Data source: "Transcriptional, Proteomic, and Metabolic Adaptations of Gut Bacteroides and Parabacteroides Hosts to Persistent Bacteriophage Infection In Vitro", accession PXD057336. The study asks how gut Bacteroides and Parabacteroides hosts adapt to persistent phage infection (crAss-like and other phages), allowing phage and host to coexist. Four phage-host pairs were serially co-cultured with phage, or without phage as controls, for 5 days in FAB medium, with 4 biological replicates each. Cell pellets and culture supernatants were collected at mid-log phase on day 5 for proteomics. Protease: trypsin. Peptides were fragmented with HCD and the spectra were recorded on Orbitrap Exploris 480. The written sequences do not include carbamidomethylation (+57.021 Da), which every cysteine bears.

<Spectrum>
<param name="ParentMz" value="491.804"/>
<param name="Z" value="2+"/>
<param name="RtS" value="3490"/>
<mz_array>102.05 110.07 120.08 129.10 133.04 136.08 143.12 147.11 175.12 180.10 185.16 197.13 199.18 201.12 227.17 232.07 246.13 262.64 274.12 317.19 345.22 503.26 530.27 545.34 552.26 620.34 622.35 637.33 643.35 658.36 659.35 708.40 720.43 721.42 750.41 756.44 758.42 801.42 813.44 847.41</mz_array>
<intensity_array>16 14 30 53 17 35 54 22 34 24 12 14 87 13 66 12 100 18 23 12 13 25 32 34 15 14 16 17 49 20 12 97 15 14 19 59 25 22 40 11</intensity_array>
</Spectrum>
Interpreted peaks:
175.12  y1+
199.18  a2+
227.17  b2+
530.27  y5+
643.35  y6+
756.44  y7+
Candidate peptides:
1) ILIINGSPR (prob. 99%)
Calculated monoisotopic mass: 981.5971 Da
Cleavages seen: 4 of 8
Neutral mass: 981.593 Da
Order taken from the database: N5-P8
Apparently also in the isolation window: AM[+15.9949]HPVLEELKGQIGEAAR/4 at m/z 492.01, with y3+ 317.19, y5+ 503.26, b5+ 552.26, y8+ 801.42